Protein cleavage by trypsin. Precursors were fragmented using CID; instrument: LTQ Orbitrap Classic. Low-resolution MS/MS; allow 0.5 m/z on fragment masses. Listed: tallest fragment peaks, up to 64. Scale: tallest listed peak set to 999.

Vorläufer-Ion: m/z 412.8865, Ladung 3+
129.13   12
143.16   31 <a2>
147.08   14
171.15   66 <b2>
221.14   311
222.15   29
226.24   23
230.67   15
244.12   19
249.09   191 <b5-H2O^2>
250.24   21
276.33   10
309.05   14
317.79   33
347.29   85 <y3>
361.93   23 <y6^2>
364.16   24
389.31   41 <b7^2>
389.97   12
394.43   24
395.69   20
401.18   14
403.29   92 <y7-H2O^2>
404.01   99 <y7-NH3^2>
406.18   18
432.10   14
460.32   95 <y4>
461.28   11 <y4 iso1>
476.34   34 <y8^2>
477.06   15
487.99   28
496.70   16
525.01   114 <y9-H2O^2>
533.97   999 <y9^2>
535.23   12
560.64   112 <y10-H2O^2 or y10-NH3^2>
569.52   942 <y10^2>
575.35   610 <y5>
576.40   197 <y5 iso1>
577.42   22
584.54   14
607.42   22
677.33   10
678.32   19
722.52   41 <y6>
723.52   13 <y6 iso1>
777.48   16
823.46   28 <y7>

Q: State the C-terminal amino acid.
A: Lysine (K)

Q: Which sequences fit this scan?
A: VADKTFDLAEK
Assignment confidence: 99%
Alternatives: none

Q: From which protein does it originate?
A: YtxH domain-containing protein (DW011_11920, A0A415M0P2), residues 71 to 81; it is shared, with other genes numbering 4.

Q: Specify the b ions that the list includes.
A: b2 and b7.